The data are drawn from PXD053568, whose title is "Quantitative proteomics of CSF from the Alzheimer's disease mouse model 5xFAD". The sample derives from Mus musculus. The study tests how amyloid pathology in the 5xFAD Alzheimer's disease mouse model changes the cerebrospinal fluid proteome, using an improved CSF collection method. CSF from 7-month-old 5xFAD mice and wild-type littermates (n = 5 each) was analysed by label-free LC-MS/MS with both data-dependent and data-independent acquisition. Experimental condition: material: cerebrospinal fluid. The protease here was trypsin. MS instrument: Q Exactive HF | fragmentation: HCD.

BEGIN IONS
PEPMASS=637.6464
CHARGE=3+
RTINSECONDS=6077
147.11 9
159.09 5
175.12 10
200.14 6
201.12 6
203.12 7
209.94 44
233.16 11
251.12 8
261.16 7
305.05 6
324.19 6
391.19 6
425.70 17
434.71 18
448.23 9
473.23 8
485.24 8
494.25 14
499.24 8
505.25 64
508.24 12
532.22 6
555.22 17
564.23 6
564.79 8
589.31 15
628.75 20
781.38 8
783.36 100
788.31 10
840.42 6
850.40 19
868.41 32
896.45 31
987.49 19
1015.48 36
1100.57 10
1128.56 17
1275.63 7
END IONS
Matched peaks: 175.12 -> y1, 448.23 -> y3, 505.25 -> y4, 783.36 -> y6, 896.45 -> y7, 473.23 -> b4, 781.38 -> b8, 391.19 -> b8++, 868.41 -> b9, 434.71 -> b9++, 1015.48 -> b10, 508.24 -> b10++, 1128.56 -> b11, 564.79 -> b11++, 1275.63 -> b12, 850.40 -> b9-H2O, 425.70 -> b9-H2O++, 499.24 -> b10-H2O++, 840.42 -> a9, 987.49 -> a10, 1100.57 -> a11, 233.16 -> internal FL-CO, 261.16 -> internal FL, 159.09 -> W immonium
Peptide: C(+57.02)GVRPGPGSFLFMGWSR, confident
Elemental formula: C86H127N25O21S2 | Error: +4.9 ppm | Explained intensity: 72% | Bond coverage: 9 of 16 | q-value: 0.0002